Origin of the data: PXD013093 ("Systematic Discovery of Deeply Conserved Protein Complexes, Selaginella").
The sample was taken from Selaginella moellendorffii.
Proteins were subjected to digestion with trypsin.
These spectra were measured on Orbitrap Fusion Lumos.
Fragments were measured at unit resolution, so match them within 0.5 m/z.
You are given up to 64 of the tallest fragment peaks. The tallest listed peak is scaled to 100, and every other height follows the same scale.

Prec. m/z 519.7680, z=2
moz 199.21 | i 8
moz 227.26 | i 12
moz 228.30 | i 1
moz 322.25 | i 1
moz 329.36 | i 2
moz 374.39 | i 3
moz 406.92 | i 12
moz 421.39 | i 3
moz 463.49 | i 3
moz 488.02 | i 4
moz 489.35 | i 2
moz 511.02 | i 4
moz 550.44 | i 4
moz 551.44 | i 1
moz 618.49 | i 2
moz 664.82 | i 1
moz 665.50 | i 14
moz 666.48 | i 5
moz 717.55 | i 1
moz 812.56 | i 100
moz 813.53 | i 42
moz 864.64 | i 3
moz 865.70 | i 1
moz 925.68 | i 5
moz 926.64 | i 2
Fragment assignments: 322.25 is y2 +M[+15.9949]R, 421.39 is y3 +V, 550.44 is y4 +E, 665.50 is y5 +D, 812.56 is y6 +F, 406.92 is y6^2, 925.68 is y7 +L, 463.49 is y7^2, 227.26 is b2 +IL, 374.39 is b3 +F, 489.35 is b4 +D, 618.49 is b5 +E, 717.55 is b6 +V, 864.64 is b7 +M[+15.9949], 199.21 is a2, 511.02 is precursor-18^2, 551.44 is y4 isotope, 666.48 is y5 isotope, 813.53 is y6 isotope, 865.70 is b7 isotope, 926.64 is y7 isotope
Suggested sequence: ILFDEVM[+15.9949]R
Match confidence: 99%
PTMs: oxidation on M7
Chemical formula: C46H75N11O14S
Calculated monoisotopic mass: 1037.5216 Da
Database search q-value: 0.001
Measured neutral mass: 1037.521 Da
Termini: one end was not made by the enzyme